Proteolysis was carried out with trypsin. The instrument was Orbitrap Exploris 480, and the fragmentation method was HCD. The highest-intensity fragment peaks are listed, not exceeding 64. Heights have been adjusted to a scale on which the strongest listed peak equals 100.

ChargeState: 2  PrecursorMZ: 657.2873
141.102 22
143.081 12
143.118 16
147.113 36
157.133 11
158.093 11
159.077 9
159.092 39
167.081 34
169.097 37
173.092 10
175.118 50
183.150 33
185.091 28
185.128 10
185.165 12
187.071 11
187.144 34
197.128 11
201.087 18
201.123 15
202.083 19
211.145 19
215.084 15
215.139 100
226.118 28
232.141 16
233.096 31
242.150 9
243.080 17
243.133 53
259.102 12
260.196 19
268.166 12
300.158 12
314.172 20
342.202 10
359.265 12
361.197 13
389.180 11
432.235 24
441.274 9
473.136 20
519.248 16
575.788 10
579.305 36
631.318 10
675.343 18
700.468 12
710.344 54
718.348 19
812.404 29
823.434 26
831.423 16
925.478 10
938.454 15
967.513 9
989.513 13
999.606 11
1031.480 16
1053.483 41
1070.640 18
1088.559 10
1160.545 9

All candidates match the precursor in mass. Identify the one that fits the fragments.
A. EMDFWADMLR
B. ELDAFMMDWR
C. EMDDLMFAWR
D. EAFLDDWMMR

Option C.

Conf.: 99%
Explained peaks: y1 +R (175.118); y2 +W (361.197); y3 +A (432.235); y4 +F (579.305); y5 +M (710.344); y6 +L (823.434); y7 +D (938.454); y8 +D (1053.483); y1-NH3 (158.093); b2-H2O (243.080); b4-H2O (473.136); a2 (233.096); imm(W) (159.092)
Likely interfering peptide: LEAAEVDLLVLK, 2+, precursor 656.89. Ions: y1 (147.113); b2 (243.133); y2 (260.196); b3 (314.172); y3 (359.265); y9 (999.606); y10 (1070.640)